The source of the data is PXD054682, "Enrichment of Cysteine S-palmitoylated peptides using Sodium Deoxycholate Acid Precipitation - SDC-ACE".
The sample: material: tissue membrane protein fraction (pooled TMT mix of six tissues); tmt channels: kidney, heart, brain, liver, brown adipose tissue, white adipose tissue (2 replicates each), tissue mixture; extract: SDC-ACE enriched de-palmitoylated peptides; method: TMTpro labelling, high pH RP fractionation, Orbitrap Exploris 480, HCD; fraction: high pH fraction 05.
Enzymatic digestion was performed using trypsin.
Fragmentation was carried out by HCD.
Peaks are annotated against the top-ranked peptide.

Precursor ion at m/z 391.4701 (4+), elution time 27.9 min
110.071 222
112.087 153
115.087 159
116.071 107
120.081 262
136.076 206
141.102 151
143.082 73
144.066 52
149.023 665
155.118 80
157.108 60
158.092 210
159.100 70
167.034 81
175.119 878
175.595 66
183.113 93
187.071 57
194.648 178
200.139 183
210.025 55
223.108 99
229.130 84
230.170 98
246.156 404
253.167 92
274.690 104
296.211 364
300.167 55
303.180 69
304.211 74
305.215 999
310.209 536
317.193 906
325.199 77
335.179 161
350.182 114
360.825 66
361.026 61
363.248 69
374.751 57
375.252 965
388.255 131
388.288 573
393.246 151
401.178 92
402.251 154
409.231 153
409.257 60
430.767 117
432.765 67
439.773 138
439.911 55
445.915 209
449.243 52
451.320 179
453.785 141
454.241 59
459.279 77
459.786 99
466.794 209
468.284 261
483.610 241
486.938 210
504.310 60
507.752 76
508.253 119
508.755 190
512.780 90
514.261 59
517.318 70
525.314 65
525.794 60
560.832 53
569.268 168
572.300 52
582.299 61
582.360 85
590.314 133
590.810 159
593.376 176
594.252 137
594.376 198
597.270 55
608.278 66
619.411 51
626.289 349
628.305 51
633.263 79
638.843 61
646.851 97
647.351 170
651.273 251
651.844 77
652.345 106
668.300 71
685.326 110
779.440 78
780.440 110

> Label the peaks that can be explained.
175.12 = y1; 246.16 = y2; 317.19 = y3; 159.10 = y3²⁺; 375.25 = y4²⁺; 439.77 = y5²⁺; 468.28 = y6²⁺; 525.79 = y7²⁺; 590.31 = y8²⁺; 445.92 = y9³⁺; 483.61 = y10³⁺; 628.31 = b5; 685.33 = b6; 439.91 = b9³⁺; 157.11 = y1-H2O; 158.09 = y1-NH3; 229.13 = y2-NH3; 300.17 = y3-NH3; 430.77 = y5-H2O²⁺; 459.28 = y6-H2O²⁺; 668.30 = b6-NH3; 200.14 = a2; 401.18 = RED internal; 514.26 = LRED internal; 112.09 = imm R-NH3; 305.22 = whole tag; 590.81 = y8²⁺ iso1

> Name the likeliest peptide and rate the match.
NLREDGEK(tmtpro)AAR
Reliability: 99%

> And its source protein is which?
Guanine nucleotide-binding protein G(i) subunit alpha-1 (Gnai1, B2RSH2, Mus musculus), residues 22 to 32; it is shared, with other genes numbering 1.

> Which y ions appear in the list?
y1, y2, y3, y4, y5, y6, y7, y8, y9 and y10.